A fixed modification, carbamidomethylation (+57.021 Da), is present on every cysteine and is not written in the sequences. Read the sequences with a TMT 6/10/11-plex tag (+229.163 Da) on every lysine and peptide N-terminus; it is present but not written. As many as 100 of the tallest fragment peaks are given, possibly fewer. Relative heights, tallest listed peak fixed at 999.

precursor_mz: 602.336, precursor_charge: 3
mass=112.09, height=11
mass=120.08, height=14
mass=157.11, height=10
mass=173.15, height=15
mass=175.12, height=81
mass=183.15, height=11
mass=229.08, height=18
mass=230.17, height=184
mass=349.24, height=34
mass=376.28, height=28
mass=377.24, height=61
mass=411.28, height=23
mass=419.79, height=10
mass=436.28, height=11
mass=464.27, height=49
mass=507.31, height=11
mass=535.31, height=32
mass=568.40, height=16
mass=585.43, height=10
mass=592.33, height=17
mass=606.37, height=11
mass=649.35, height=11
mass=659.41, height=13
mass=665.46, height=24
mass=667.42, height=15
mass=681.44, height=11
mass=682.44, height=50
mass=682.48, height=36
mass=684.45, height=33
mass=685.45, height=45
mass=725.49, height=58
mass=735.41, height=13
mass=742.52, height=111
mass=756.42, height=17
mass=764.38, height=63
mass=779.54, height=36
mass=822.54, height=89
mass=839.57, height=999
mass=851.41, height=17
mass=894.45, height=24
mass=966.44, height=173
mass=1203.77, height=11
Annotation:
  175.12 y1 +R
  742.52 y4 +PLK
  839.57 y5 +P
  377.24 b1 +F
  464.27 b2 +S
  535.31 b3 +A
  592.33 b4 +G
  649.35 b5 +G
  764.38 b6 +D
  851.41 b7 +S
  966.44 b8 +D
  157.11 y1-H2O
  725.49 y4-NH3
  822.54 y5-NH3
  349.24 a1
  436.28 a2
  507.31 a3
  568.40 internal PLK
  665.46 internal PPLK
  112.09 immonium R-NH3
  120.08 immonium F
  230.17 intact tag
Matches:
1. FSAGGDSDPPLKR (0.99)
PTMs: only the fixed ones | Share of listed intensity explained: 83% | Backbone bonds with an ion: 10 of 12 | From protein: Zinc finger CCCH domain-containing protein 11A (ZC3H11A, O75152) | Protein's organism: Homo sapiens | Residues whose order the peaks leave open: P10-K12

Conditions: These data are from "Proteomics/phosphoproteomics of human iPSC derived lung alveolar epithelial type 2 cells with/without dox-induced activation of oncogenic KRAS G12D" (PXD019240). Taxon: Homo sapiens. Recorded for this sample: strain: iPSC line with NKX2-1 GFP and SFTPC tdTomato reporters; material: iPSC-derived alveolar epithelial type 2 cells; genotype: doxycycline-inducible KRAS G12D in AAVS1; extract: whole proteome; tmt mix: doxycycline vs vehicle. The digest was prepared with trypsin. Spectrometer: Q Exactive HF-X. Processing: isotope clusters collapsed and converted to charge 1; other peaks left as measured.